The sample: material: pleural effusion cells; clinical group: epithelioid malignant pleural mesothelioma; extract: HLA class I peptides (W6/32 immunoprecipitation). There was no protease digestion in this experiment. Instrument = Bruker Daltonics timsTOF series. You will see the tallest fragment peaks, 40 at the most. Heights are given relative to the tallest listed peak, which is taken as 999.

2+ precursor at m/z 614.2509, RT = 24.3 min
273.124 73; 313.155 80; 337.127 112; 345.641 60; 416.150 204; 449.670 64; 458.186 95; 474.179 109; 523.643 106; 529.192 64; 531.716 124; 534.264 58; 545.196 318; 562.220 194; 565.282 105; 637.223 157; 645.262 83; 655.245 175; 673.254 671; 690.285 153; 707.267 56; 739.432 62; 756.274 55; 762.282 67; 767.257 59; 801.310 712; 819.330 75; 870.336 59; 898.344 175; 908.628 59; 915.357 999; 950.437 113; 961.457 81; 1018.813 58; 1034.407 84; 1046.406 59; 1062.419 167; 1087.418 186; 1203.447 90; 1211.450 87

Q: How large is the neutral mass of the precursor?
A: Multiplying (m/z − 1.00728) by 2 gives a neutral mass of 1226.487 Da.

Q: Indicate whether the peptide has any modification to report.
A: No reportable modification.

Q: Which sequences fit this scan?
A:
#1 HYDEQQNFF: 99%

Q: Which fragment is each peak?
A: y2 (313.155) | b5²⁺ (337.127) | b3 (416.150) | b7-NH3²⁺ (449.670) | b7²⁺ (458.186) | b8²⁺ (531.716) | b4 (545.196) | a5 (645.262) | b5-H2O (655.245) | b5 (673.254) | b6 (801.310) | b7-NH3 (898.344) | b7 (915.357) | b8 (1062.419)

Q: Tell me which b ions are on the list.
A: b3, b4, b5, b6, b7 and b8.